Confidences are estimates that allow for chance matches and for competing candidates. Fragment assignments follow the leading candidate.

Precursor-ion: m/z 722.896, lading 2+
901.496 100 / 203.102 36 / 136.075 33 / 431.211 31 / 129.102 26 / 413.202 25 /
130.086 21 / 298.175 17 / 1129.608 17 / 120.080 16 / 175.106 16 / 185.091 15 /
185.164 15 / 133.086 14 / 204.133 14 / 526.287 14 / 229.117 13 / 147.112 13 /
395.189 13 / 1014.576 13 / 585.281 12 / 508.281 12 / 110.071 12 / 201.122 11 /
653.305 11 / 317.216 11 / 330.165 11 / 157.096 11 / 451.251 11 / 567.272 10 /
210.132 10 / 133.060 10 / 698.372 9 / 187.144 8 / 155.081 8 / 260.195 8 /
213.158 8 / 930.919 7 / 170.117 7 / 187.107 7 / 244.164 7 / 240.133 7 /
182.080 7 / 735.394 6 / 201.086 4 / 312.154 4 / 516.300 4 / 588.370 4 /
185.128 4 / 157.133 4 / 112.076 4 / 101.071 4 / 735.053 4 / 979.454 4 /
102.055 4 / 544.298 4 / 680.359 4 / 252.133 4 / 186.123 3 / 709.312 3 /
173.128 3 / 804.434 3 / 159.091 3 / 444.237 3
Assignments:
147.11: y1
204.13: y2
317.22: y3
588.37: y6
804.43: y8
901.50: y9
451.25: y9^2+
1014.58: y10
1129.61: y11
203.10: b2
431.21: b4
544.30: b5
129.10: y1-H2O
130.09: y1-NH3
186.12: y2-H2O
187.11: y2-NH3
185.09: b2-H2O
298.18: b3-H2O
413.20: b4-H2O
526.29: b5-H2O
175.11: a2
516.30: a5
173.13: internal TV-CO
185.16: internal VI-CO
201.12: internal TV
213.16: internal VI
229.12: internal ID
312.15: internal TID-H2O
330.17: internal TID
585.28: internal PTDATV
Best match: TTIDLPTDATVIGK
Confidence: very strong
Also possible: none
Formula: C63H109N15O23
Matched intensity: 64%
Protein match: C2 domain-containing protein 5 (C2CD5, Q86YS7)
Location: 497-510
Taxon: Homo sapiens
Measured neutral mass: 1443.777 Da
Order not shown by the fragments: T7-D8, A9-V11

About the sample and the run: Species of origin: Homo sapiens. Experimental condition: extract: multidrug inhibitor bead kinase enrichment; method: 2 m monolithic silica-C18 column, Q Exactive. The spectra were recorded with HCD fragmentation.